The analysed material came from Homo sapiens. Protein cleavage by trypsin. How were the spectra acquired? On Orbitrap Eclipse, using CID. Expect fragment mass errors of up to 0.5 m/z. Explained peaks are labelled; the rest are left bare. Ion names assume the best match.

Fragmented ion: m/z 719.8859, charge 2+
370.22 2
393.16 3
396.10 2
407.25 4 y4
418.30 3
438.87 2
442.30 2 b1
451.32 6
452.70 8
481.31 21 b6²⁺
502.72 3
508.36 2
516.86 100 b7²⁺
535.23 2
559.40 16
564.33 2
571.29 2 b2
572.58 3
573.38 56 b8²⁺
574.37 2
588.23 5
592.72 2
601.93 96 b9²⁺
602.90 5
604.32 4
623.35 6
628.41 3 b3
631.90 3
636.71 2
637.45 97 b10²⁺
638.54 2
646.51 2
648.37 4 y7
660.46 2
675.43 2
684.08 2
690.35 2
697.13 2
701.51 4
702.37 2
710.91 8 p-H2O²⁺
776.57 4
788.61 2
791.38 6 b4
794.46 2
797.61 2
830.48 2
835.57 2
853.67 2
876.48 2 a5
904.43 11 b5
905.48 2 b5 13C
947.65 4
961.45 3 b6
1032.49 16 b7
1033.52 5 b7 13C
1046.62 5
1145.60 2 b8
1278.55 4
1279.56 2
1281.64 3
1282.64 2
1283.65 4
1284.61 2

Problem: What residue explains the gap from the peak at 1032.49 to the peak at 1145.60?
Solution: The residue matching the gap of 113.11 is leucine or isoleucine (L/I), residue mass 113.08.

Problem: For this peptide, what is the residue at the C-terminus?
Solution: Phenylalanine, written F.

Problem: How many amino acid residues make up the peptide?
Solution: 11 residues.

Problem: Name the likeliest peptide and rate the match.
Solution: [TMTpro]-HEGYLGAIGAF
Est. probability: 99%

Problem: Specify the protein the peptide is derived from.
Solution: 4'-phosphopantetheine phosphatase (PANK4, Q9NVE7), residues 355 to 365.